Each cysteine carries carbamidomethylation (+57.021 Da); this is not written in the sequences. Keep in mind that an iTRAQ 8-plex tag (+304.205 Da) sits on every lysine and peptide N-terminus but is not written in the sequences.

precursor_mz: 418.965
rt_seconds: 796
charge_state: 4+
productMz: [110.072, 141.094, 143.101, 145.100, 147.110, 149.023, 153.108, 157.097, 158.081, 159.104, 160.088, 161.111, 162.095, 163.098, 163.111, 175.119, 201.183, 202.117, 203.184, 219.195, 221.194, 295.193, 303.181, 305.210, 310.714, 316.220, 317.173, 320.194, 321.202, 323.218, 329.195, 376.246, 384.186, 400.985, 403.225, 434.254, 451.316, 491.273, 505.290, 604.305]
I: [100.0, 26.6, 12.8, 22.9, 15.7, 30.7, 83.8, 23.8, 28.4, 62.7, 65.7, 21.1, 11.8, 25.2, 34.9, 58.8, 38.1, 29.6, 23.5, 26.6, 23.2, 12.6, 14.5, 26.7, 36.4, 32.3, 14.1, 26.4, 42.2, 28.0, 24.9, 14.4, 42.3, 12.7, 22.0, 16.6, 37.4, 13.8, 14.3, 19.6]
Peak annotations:
175.12: y(1)
329.20: y(3)
434.25: b(1)
505.29: b(2)
110.07: imm H
305.21: tag ion
Possible sequences:
#1 EALHHHGEEPGR: probable, 90%
Elemental formula: C64[13C]7H109N24[15N]O22
Calculated mass: 1671.8384 Da
Cleavages seen: 4 of 11
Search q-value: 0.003
Protein: RNA polymerase II-associated protein 1 (C7M84_001144, A0A3R7QIN6)
Precursor neutral mass: 1671.831 Da
Order not fixed by the main ion series: L3-E9, P10-G11

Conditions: The sample was obtained from Penaeus vannamei. Conditions of this sample: material: hepatopancreas; treatment: white spot syndrome virus infection; time: 12 h post infection. The protein sample was treated with trypsin for digestion. The data come from Q Exactive HF.